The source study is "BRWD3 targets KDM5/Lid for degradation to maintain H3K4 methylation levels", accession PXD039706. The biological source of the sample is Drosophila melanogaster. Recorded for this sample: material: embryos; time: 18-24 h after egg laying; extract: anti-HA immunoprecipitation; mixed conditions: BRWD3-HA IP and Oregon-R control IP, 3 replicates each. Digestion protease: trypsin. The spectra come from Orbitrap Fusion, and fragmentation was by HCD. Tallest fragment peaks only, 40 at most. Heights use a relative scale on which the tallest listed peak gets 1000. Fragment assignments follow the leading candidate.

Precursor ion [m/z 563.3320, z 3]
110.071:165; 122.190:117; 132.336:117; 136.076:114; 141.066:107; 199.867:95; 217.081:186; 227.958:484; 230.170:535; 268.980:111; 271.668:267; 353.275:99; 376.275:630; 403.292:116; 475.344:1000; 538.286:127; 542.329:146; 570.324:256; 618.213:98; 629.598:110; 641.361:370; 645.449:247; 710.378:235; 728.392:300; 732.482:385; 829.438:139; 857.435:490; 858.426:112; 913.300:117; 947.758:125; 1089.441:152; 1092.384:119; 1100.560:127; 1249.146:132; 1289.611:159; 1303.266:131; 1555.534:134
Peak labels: 376.275 -> y1, 475.344 -> y2, 645.449 -> y4, 732.482 -> y5, 570.324 -> b3, 641.361 -> b4, 728.392 -> b5, 857.435 -> b6, 1100.560 -> b9, 710.378 -> b5-H2O, 542.329 -> a3, 829.438 -> a6, 217.081 -> internal-SE, 230.170 -> tag ion
Peptide matches:
1. [+229.1629]-GPWASEVSGLVK[+229.1629], weak
2. [+229.1629]-GPWASEVSGIVK[+229.1629], weak
These differ only by I and L, which have the same mass.
Precursor neutral mass: 1686.974 Da